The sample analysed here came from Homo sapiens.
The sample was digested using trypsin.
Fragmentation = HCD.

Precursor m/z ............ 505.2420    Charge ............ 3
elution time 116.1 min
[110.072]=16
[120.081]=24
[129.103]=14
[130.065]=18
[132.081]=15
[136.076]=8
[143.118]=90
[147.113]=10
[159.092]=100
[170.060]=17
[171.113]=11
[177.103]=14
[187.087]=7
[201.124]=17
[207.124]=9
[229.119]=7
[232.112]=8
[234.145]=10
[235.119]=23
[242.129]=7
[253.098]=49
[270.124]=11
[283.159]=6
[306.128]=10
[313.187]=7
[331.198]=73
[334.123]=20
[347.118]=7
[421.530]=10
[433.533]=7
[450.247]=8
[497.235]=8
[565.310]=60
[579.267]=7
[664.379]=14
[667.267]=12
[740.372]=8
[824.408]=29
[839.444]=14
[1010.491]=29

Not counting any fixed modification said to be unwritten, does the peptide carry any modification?
Yes, report oxidation on M4 and carbamidomethylation on C6.

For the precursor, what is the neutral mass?
A neutral mass of 1512.704 Da follows from (m/z − 1.00728) × 3.

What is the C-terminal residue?
Lysine (K)

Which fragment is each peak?
m/z 159.092: imm W
m/z 143.118: a(2)
m/z 331.198: y(3)
m/z 565.310: y(5)
m/z 824.408: y(7)
m/z 1010.491: y(8)
m/z 235.119: internal PH
m/z 334.123: internal WM[Oxidation]
m/z 110.072: imm H
m/z 664.379: y(6)
m/z 129.103: y(1)-H2O
m/z 171.113: b(2)
m/z 306.128: internal WM[Oxidation]-CO
m/z 147.113: y(1)
m/z 234.145: y(2)
m/z 207.124: internal PH-CO
m/z 497.235: y(8)-NH3++
m/z 450.247: y(4)-H2O
m/z 579.267: y(9)++
m/z 347.118: internal WC[Carbamidomethyl]
m/z 313.187: y(3)-H2O
m/z 283.159: y(5)++

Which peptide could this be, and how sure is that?
GIWM[Oxidation]WC[Carbamidomethyl]VPHPSK [confident, 99%]

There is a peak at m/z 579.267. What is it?
The ion y(9)++ accounts for m/z 579.267: the last 9 residues (MWCVPHPSK), charge 2+.

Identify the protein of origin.
Guanylate-binding protein 7 (GBP7, Q8N8V2), residues 77 to 88 (other genes whose proteins hold it: 1).